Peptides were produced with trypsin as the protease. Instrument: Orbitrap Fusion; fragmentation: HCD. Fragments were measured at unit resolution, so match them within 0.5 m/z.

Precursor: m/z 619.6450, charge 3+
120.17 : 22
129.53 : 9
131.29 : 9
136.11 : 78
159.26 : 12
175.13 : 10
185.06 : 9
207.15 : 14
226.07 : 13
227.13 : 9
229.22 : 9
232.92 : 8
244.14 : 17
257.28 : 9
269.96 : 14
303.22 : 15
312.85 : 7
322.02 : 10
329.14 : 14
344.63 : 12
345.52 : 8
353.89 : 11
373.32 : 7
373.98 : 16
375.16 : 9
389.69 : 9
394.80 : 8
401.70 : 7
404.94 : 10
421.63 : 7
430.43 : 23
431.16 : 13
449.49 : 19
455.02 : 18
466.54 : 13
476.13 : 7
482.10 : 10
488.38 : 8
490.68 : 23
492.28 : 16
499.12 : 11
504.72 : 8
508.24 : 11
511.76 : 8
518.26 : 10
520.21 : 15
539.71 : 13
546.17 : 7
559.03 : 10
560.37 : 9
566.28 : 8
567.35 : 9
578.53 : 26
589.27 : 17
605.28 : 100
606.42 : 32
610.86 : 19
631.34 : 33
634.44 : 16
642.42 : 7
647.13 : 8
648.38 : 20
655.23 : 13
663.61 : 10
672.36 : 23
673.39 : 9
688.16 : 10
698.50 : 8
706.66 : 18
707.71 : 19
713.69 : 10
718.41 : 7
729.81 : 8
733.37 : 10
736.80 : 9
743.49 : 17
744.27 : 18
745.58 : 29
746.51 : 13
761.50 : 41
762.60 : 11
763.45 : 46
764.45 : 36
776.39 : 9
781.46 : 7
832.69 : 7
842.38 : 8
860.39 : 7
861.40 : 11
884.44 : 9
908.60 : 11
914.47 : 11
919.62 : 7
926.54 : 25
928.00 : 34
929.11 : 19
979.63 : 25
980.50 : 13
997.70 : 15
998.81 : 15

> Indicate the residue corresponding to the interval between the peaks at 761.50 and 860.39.
gap=98.89; residue=valine (V); residue mass=99.07

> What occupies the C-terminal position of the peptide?
Residue: arginine (R).

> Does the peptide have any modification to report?
Negative.

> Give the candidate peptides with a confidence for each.
QDFADALVAYGTPYLGR
Confidence: confident

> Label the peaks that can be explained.
120.17 (immonium F), 136.11 (immonium Y), 175.13 (y1), 244.14 (b2), 466.54 (b9++), 508.24 (y4), 605.28 (y5 or y11++), 631.34 (b6-NH3), 648.38 (b6), 698.50 (y13++), 706.66 (y6), 761.50 (b7), 762.60 (b7 isotope), 763.45 (y7), 860.39 (b8), 926.54 (y8), 997.70 (y9)

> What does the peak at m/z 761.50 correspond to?
m/z: 761.50 | Ion: b7 | Description: the first 7 residues (QDFADAL), charge 1+

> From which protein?
Inositol-1-monophosphatase (KEC54_03320, A0AAX3WGP6), residues 148 to 164 (not unique: other genes encoding it, 2).

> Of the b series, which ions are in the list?
b2, b6, b7, b8 and b9.